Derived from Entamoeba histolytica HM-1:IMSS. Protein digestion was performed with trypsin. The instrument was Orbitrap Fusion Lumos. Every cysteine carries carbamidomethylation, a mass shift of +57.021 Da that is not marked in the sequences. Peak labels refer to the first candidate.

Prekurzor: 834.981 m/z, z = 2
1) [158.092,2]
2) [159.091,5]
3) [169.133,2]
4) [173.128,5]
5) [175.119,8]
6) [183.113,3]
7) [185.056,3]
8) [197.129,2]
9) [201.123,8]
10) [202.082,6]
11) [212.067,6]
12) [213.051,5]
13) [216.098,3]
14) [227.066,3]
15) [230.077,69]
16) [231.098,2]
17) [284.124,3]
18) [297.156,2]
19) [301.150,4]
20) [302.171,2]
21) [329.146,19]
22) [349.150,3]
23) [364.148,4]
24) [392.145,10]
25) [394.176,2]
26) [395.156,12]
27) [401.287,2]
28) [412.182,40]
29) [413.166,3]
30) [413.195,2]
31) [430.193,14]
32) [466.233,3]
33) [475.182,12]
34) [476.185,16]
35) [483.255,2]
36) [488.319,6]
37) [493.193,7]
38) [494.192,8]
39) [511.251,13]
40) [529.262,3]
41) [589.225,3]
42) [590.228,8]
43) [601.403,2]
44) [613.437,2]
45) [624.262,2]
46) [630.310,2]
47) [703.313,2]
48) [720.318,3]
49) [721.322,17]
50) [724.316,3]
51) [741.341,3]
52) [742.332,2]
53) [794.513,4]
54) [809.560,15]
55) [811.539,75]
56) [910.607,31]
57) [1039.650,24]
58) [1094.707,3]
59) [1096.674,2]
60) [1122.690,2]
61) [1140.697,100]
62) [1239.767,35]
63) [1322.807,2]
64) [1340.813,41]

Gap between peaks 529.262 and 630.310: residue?
Peak-to-peak difference 101.048; matches threonine (T), residue mass 101.048.

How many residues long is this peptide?
Residue count: 15.

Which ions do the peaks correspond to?
y1-17 at 158.092 | VP-28 internal at 169.133 | VT-28 internal at 173.128 | y1 at 175.119 | VT-18 internal at 183.113 | VP internal at 197.129 | VT internal at 201.123 | a2 at 202.082 | b2-18 at 212.067 | b2-17 at 213.051 | b2 at 230.077 | TE internal at 231.098 | a3 at 301.150 | TVT internal at 302.171 | b3 at 329.146 | y3 at 401.287 | b4-18 at 412.182 | b4-17 at 413.166 | b4 at 430.193 | y4 at 488.319 | b5-18 at 511.251 | b5 at 529.262 | y5 at 601.403 | b6 at 630.310 | b7-18 at 741.341 | b7-17 at 742.332 | y7-17 at 794.513 | y7 at 811.539 | y8 at 910.607 | y9 at 1039.650 | y10-18 at 1122.690 | y10 at 1140.697 | y11 at 1239.767 | y12-18 at 1322.807 | y12 at 1340.813

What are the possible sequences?
DNVTVTEVPLLSLLR
Confidence in the match: 99%